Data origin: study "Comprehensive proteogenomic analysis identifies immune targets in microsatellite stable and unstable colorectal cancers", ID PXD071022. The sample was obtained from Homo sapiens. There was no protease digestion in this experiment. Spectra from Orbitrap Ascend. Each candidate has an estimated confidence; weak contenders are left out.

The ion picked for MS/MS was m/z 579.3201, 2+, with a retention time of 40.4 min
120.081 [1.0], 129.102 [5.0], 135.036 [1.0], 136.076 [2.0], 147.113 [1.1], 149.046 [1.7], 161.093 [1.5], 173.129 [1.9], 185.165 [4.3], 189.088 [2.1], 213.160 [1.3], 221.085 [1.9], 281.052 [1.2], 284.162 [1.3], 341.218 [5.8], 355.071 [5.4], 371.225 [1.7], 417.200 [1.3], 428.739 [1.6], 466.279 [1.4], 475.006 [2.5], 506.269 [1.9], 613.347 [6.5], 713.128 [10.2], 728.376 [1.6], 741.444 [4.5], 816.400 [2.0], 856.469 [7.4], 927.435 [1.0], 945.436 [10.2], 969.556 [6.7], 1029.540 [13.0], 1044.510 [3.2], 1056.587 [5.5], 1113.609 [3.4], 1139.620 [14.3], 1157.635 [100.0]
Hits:
1) TSLDKFYRK - 99%
Elemental formula: C53H84N14O15
Calculated mass: 1156.6241 Da
Mass error: +1.4 ppm
Explained intensity: 64%
Backbone bonds with an ion: 7 of 8
Residues whose order the peaks leave open: Y7-R8
Fragment ions: [(1157.635, "parent"), (856.469, "y6"), (969.556, "y7"), (613.347, "y4"), (1056.587, "y8"), (129.102, "y1-H2O"), (741.444, "y5"), (189.088, "b2"), (136.076, "immonium Y"), (506.269, "b8++"), (371.225, "y5++"), (428.739, "y6++"), (161.093, "a2"), (466.279, "y3"), (417.200, "b4"), (284.162, "b3-H2O"), (147.113, "y1"), (120.081, "immonium F")]